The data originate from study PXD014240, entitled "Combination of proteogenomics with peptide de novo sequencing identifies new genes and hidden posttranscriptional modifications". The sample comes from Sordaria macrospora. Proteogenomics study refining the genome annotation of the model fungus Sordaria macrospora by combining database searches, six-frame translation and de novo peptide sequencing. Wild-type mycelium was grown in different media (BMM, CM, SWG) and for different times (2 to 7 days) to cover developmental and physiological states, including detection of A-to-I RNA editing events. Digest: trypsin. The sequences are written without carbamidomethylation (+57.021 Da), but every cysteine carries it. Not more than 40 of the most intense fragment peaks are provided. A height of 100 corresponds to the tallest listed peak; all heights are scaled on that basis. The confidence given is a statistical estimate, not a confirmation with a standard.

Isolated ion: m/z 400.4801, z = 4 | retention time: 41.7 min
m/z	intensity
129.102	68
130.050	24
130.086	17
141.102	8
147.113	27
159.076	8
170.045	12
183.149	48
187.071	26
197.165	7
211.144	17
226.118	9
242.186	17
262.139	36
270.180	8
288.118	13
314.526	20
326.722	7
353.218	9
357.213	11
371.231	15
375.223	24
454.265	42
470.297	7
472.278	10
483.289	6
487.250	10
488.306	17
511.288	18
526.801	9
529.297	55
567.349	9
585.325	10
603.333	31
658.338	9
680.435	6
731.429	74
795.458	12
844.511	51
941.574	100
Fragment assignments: 147.113: y1 +K, 262.139: y2 +D, 375.223: y3 +L, 488.306: y4 +I, 603.333: y5 +D, 731.429: y6 +K, 844.511: y7 +L, 314.526: y8 3+ +P, 242.186: b2 +KL, 371.231: b3 +E, 472.278: b4 +T, 529.297: b5 +G, 658.338: b6 +E, 129.102: y1-H2O, 130.086: y1-NH3, 357.213: y3-H2O, 470.297: y4-H2O, 585.325: y5-H2O, 526.801: y9-H2O 2+, 353.218: b3-H2O, 454.265: b4-H2O, 511.288: b5-H2O, 159.076: internal TG, 183.149: internal PL-CO, 187.071: internal GE, 211.144: internal PL, 288.118: internal ETG, 567.349: internal PLKDI, 680.435: internal PLKDIL
Peptide matches: {"KLETGEPLKDILDK": "99%"}
Modified residues: none; Theoretical neutral mass: 1597.8927 Da; Error: -0.9 ppm; Share of listed intensity explained: 78%; Backbone bonds with an ion: 12 of 13; Measured neutral mass: 1597.891 Da; Stretches of unproven order: K1-L2